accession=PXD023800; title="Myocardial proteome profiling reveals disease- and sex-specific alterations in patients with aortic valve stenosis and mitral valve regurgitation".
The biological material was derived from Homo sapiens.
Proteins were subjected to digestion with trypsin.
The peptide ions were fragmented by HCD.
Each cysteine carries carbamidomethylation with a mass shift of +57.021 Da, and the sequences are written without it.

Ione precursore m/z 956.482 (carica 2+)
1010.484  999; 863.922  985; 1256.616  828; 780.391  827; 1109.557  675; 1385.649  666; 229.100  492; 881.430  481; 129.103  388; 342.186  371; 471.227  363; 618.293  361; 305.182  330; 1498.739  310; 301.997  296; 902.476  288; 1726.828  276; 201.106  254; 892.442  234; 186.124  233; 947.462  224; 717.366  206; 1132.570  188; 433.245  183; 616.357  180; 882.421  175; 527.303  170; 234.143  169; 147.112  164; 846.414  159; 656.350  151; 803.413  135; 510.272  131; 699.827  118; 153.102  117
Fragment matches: 147.11 -> y1 +K, 234.14 -> y2 +S, 305.18 -> y3 +A, 433.25 -> y4 +Q, 780.39 -> y7 +PSY, 881.43 -> y8 +T, 1010.48 -> y9 +E, 1109.56 -> y10 +V, 1256.62 -> y11 +F, 1385.65 -> y12 +E, 1498.74 -> y13 +L, 1726.83 -> y15 +PM, 863.92 -> y15^2, 186.12 -> b2 +GK, 527.30 -> b5 +PML, 656.35 -> b6 +E, 803.41 -> b7 +F, 902.48 -> b8 +V, 1132.57 -> b10 +ET, 129.10 -> y1-H2O, 510.27 -> b5-NH3, 947.46 -> precursor-H2O^2, 201.11 -> internal PM-CO, 229.10 -> internal PM, 342.19 -> internal PML, 471.23 -> internal PMLE, 618.29 -> internal PMLEF, 717.37 -> internal PMLEFV
Top hit: GKPMLEFVETPSYQASK (99%)
Molecular formula: C86H134N20O27S | Theoretical neutral mass: 1910.9448 Da | Matched intensity: 89% | Bonds covered: 12 of 16 | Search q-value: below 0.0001 | Measured neutral mass: 1910.949 Da | Stretches of unproven order: G1-K2, P3-M4, P11-Y13